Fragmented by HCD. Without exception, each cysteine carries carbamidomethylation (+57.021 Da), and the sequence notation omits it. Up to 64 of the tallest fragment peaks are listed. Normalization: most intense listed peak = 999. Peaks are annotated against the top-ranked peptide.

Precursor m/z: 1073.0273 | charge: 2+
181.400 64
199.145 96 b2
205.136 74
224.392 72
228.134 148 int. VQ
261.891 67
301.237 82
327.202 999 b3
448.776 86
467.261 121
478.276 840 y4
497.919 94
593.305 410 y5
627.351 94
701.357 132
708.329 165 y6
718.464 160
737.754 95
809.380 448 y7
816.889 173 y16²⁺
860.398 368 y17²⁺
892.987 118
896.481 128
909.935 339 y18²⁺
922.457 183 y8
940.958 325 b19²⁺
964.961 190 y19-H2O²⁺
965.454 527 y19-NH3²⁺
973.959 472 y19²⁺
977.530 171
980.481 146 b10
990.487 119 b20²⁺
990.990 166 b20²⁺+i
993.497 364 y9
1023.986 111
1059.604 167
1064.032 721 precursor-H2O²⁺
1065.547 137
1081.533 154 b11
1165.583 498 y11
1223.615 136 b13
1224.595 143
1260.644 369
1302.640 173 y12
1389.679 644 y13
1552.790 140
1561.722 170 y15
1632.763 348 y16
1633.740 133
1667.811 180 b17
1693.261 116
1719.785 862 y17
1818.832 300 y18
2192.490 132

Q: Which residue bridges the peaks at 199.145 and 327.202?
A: Gap of 128.057 observed, consistent with residue mass 128.059 for glutamine (Q).

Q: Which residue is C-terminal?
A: Phenylalanine [F].

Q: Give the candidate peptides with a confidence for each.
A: VVQVSAGDSHTAALTDDGRVF (prob. 99%)

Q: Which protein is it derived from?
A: Regulator of chromosome condensation (RCC1, P18754), residues 121 to 141.

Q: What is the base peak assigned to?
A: m/z 327.202 is labelled b3, which refers to the first 3 residues (VVQ), charge 1+.